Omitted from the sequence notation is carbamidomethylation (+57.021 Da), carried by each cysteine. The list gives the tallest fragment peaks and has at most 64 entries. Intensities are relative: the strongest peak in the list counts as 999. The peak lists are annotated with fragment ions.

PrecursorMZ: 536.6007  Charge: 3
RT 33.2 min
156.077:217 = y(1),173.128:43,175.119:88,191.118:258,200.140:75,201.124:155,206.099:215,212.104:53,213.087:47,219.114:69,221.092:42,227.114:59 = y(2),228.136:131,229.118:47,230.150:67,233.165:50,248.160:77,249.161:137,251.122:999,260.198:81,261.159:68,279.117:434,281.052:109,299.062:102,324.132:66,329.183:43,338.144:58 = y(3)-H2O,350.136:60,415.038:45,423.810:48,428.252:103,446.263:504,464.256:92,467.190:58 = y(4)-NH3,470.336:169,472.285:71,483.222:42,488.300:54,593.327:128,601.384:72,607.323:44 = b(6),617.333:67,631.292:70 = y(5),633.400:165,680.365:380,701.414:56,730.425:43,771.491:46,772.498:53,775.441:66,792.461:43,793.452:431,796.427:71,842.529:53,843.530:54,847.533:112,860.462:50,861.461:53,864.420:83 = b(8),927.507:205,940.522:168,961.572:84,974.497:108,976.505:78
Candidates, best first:
- GLDAHLEQIFQEAH | fair, 65%

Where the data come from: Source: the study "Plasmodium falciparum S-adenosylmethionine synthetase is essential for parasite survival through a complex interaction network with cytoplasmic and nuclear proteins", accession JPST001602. Recorded for this sample: organism: Plasmodium falciparum; strain: NF54; extract: streptavidin pull-down of biotinylated proteins; method: nanoLC-MS/MS Orbitrap Exploris 480 DDA positive mode. The peptides result from digestion with trypsin. The peptide ions were fragmented by HCD.